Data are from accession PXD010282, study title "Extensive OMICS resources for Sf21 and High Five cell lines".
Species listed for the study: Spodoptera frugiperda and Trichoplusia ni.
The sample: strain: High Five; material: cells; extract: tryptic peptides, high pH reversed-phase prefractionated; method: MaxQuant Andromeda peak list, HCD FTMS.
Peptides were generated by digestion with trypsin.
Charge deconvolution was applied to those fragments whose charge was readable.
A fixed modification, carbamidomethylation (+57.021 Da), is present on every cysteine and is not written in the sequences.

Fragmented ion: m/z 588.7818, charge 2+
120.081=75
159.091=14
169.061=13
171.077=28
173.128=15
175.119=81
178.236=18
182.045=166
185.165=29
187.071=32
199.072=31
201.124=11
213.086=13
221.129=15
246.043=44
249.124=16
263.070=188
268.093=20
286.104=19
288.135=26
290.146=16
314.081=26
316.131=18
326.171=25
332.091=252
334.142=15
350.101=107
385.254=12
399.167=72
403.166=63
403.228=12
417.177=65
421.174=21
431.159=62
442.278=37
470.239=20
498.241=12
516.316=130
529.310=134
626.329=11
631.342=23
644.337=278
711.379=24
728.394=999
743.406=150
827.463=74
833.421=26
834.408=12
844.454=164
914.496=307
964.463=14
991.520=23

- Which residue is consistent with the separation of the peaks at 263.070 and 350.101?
  The residue mass of serine (S) is 87.032, which matches the gap of 87.031.

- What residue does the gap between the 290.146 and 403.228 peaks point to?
  The peaks are 113.082 apart, matching leucine or isoleucine (L/I) with residue mass 113.084.

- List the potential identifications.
  DM(+15.99)SVPDLIDR
Confidence in the match: 0.99

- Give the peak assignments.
  728.394 [y6] | 914.496 [y8] | 332.091 [b3-H2O] | 263.070 [b2] | 516.316 [y4] | 350.101 [b3] | 175.119 [y1] | 827.463 [y7] | 431.159 [b4-H2O] | 199.072 [b2-CH4SO] | 326.171 [PDL internal] | 631.342 [y5] | 286.104 [b3-CH4SO] | 316.131 [M(+15.99)SV-H2O internal] | 290.146 [y2] | 334.142 [M(+15.99)SV internal] | 213.086 [PD internal] | 403.228 [y3]